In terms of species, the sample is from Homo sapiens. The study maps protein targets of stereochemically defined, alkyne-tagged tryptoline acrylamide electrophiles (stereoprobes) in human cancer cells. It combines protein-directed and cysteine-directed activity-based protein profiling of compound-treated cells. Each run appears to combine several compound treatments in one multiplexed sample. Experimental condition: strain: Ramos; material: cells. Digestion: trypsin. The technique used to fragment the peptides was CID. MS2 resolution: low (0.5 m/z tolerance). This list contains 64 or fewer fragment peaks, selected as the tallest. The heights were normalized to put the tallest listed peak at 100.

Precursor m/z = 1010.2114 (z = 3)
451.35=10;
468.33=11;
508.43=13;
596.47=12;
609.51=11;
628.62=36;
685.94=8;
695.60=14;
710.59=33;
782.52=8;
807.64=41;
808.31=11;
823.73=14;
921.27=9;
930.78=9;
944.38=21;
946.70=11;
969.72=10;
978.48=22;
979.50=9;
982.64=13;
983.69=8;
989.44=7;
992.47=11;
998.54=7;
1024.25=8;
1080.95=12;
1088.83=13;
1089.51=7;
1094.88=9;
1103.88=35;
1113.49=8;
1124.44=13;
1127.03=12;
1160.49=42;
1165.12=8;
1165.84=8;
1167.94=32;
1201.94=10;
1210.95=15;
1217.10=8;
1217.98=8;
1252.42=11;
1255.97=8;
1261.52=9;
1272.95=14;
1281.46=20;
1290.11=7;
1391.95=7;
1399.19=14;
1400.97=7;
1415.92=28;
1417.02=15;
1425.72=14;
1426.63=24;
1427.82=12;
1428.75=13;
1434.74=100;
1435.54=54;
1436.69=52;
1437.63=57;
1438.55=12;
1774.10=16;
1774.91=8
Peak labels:
b15 2+	1160.49
y9 2+	807.64
y6 2+	628.62
b14 2+	1103.88
y4	710.59
y16 2+	1167.94
b10	1415.92
y12 2+	944.38
b13	1774.10
b16 2+	1210.95
b10 isotope	1417.02
y5	823.73
b3	695.60
b6	982.64
y15 2+	1124.44
y2	508.43
y14 2+	1080.95
b2	596.47
b1	468.33
y3	609.51
b17-H2O 2+	1252.42
y1	451.35
b16-H2O 2+	1201.94
b17 2+	1261.52
b14-H2O 2+	1094.88
b6 isotope	983.69
b4	782.52
y17 2+	1217.10
y6	1255.97
y13 2+	1024.25
b13 isotope	1774.91
b18 2+	1290.11
Proposed peptide: [TMTpro]-YQVSSLC[Carbamidomethyl]GTDNEDK[TMTpro]ITTGK[TMTpro], high, 99%
Molecular formula: C111[13C]21H217N27[15N]6O44S; Calculated mass: 3027.6005 Da; Precursor error: +3.9 ppm; Intensity explained: 48%; Protein's organism: Homo sapiens; Residues whose order the peaks leave open: G8-D10, N11-D13